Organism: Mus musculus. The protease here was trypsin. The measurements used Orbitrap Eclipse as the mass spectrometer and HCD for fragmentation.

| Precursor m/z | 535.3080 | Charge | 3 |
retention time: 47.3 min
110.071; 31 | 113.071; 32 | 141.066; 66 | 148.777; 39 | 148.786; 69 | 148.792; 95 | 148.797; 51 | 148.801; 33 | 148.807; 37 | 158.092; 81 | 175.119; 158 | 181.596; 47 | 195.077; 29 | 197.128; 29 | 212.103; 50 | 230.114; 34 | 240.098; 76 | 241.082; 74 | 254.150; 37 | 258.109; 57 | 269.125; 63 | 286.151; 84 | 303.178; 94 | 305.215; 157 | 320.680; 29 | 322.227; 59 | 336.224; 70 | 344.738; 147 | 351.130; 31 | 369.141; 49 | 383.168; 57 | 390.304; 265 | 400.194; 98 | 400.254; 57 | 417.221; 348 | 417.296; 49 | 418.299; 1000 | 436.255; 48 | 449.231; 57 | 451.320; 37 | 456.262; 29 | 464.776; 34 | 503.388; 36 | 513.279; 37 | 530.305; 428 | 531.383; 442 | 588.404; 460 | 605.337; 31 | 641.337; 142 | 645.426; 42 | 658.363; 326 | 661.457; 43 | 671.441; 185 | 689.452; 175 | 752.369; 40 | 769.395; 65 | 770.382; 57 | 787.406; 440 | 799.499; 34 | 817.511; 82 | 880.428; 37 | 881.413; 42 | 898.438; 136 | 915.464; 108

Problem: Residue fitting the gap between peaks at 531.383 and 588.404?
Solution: Gap of 57.021 observed, consistent with residue mass 57.021 for glycine (G).

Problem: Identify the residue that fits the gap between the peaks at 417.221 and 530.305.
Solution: The difference is 113.084, which corresponds to leucine or isoleucine (L/I), residue mass 113.084.

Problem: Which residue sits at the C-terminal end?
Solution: Arginine, R.

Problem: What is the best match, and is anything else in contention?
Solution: [TMTpro]-IIGTQEQLNQR, confident, 99%

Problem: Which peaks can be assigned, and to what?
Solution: 418.299: b1 | 588.404: b3 | 531.383: b2 | 787.406: y6 | 530.305: y4 | 417.221: y3 | 658.363: y5 | 390.304: a1 | 671.441: b4-H2O | 689.452: b4 | 175.119: y1 | 305.215: cleaved tag | 641.337: y5-NH3 | 898.438: y7-NH3 | 915.464: y7 | 400.194: y3-NH3 | 303.178: y2 | 286.151: y2-NH3 | 817.511: b5 | 158.092: y1-NH3 | 240.098: int(QE-H2O) | 769.395: y6-H2O | 258.109: int(QE) | 770.382: y6-NH3 | 449.231: y7-H2O(2+) | 212.103: int(TQ-H2O) | 661.457: a4 | 513.279: y4-NH3 | 503.388: a2 | 799.499: b5-H2O | 230.114: int(TQ)

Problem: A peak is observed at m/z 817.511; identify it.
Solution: The annotation at m/z 817.511 is b5, which stands for the first 5 residues (IIGTQ), charge 1+.

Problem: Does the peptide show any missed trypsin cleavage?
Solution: None.

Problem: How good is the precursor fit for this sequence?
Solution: Since the calculated m/z is 535.3077, the error works out to +0.5 ppm.